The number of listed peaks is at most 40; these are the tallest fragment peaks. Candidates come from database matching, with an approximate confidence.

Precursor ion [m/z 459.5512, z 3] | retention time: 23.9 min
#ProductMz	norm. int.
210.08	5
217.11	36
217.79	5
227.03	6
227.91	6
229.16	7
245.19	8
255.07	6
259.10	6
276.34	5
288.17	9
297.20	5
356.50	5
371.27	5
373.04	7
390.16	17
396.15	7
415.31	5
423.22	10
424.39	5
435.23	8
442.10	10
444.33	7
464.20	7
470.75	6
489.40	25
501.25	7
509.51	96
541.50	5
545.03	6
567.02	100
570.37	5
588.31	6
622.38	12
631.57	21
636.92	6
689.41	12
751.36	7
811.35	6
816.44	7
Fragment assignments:
mz,ion
276.34,y2 +TR
390.16,y3 +N
489.40,y4 +V
588.31,y5 +V
689.41,y6 +T
423.22,y7^2+ +R
509.51,y9^2+ +GD
567.02,y10^2+ +D
631.57,y11^2+ +E
570.37,y5-18
622.38,y11-18^2+
227.03,b2-18
217.11,a2
Proposed sequence: DEDGDRTVVNTR
ID confidence: very high, 99%
Elemental formula: C53H89N19O24
Precursor error: -0.7 ppm
Explained intensity: 67%
Measured neutral mass: 1375.632 Da
Peptide ends: one end was not made by the enzyme

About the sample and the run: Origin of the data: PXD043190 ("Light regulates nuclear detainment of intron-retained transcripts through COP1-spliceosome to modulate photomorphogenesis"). Sample organism: Arabidopsis thaliana. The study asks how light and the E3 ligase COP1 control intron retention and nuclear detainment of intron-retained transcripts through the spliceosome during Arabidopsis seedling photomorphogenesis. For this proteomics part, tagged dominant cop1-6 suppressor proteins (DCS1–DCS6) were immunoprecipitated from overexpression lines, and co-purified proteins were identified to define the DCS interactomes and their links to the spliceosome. Sample details: genotype: DCS6 overexpression (YFP tag); treatment: immunoprecipitation bait DCS6 (YFP tag). Digestion protease: trypsin. Fragmentation by HCD; spectra measured on Orbitrap Fusion. Low-resolution MS/MS; allow 0.5 m/z on fragment masses.